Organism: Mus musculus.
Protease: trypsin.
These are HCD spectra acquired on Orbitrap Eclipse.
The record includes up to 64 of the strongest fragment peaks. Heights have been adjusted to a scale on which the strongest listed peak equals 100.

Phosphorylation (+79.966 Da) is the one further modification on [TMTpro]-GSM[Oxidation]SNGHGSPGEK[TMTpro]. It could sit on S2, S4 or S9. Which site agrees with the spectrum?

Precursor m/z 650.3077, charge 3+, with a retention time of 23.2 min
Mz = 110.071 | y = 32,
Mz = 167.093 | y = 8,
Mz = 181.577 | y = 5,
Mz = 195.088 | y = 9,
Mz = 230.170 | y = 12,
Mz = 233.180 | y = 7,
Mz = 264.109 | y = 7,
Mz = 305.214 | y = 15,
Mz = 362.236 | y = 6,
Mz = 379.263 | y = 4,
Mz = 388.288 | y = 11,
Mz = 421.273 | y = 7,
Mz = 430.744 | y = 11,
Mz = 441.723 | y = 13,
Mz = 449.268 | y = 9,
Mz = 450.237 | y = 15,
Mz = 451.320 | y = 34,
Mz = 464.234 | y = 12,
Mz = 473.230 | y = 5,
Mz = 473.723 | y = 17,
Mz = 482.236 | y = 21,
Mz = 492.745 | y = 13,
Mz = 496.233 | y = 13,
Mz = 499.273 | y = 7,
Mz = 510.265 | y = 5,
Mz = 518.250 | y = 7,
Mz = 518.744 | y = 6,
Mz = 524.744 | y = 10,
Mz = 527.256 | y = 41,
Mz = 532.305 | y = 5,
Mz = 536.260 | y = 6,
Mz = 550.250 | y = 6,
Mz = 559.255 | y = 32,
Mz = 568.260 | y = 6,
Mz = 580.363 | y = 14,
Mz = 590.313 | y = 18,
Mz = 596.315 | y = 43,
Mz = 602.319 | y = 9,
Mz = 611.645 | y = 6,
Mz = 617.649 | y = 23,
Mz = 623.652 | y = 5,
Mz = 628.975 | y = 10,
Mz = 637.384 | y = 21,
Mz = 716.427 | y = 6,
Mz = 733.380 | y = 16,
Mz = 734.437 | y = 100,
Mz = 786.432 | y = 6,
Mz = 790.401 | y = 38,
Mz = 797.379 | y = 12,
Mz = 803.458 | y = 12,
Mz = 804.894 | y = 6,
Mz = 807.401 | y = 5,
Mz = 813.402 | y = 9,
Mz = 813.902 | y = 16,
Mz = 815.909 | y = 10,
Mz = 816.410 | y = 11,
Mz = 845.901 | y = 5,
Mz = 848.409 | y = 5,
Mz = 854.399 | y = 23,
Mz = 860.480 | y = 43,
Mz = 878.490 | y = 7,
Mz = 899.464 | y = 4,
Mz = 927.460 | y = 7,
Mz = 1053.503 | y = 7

The residue carrying it is S9: [TMTpro]-GSM[Oxidation]SNGHGS[Phospho]PGEK[TMTpro]. Agreement with b(7)++ at 496.233, b(5)+ at 797.379 and b(6)+ at 854.399 is found for S9 but not for S4. The ion evidence from b(7)++ at 496.233, b(5)+ at 797.379 and b(6)+ at 854.399 matches a modified S9 and not a modification on S2.

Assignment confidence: 0.99
Fragment assignments:
451.320 y(1)+
580.363 y(2)+
637.384 y(3)+
734.437 y(4)+
362.236 b(1)+
449.268 b(2)+
797.379 b(5)+
854.399 b(6)+
496.233 b(7)++
524.744 b(8)++
716.427 y(4)-H2O+
803.458 y(5)-H3PO4+
860.480 y(6)-H3PO4+
430.744 y(6)-H3PO4++
499.273 y(7)-H3PO4++
568.260 y(8)-NH3++
532.305 b(3)-CH4SO+
733.380 b(5)-CH4SO+
790.401 b(6)-CH4SO+
927.460 b(7)-CH4SO+
559.255 b(9)-H3PO4++
421.273 a(2)+
617.649 prec-H3PO4+++
628.975 prec-CH4SO+++
167.093 GH-CO internal
195.088 GH internal
110.071 imm. H
305.214 intact tag